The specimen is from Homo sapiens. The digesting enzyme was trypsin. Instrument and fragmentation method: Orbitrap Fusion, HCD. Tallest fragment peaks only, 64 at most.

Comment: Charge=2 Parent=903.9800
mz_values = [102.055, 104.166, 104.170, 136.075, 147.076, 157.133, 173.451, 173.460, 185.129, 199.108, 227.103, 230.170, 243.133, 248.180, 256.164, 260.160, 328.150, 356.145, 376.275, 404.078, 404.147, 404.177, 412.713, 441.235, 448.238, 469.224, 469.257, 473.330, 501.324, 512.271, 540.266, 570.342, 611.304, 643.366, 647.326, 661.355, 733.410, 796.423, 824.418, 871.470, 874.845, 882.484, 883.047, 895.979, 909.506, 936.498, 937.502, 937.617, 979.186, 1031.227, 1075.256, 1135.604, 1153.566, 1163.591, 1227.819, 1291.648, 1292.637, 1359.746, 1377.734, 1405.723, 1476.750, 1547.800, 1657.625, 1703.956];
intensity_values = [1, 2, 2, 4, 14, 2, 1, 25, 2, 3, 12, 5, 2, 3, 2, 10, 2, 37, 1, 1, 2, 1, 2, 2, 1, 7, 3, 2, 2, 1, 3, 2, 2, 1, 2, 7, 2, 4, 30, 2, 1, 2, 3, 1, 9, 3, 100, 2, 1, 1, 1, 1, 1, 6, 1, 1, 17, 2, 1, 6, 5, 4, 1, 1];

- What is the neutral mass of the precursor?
  Neutral mass: 1805.945 Da; formula: (m/z − 1.00728) × 2.

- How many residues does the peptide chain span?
  Residues: 14.

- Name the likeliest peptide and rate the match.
  [+229.1629]-TGLC[+57.0215]YLPEELAALQ (confidence 99%)

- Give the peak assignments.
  [(102.055, "immonium E"), (136.075, "immonium Y"), (147.076, "y1"), (157.133, "internal LA-28"), (185.129, "internal LA"), (199.108, "internal PE-28"), (227.103, "internal PE"), (230.170, "whole tag"), (243.133, "y2-17"), (256.164, "internal LAA"), (260.160, "y2"), (356.145, "internal PEE"), (473.330, "a3"), (501.324, "b3"), (540.266, "internal PEELA"), (611.304, "internal PEELAA"), (661.355, "b4"), (796.423, "a5"), (824.418, "b5"), (909.506, "a6"), (937.502, "b6"), (1135.604, "a8"), (1163.591, "b8"), (1292.637, "b9"), (1377.734, "a10"), (1405.723, "b10"), (1476.750, "b11"), (1547.800, "b12")]

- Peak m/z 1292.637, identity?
  Assignment for m/z 1292.637: b9, i.e. the first 9 residues (TGLCYLPEE), charge 1+.

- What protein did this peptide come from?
  Protein flightless-1 homolog (FLII, Q13045), residues 43 to 56.

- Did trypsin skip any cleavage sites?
  No, none.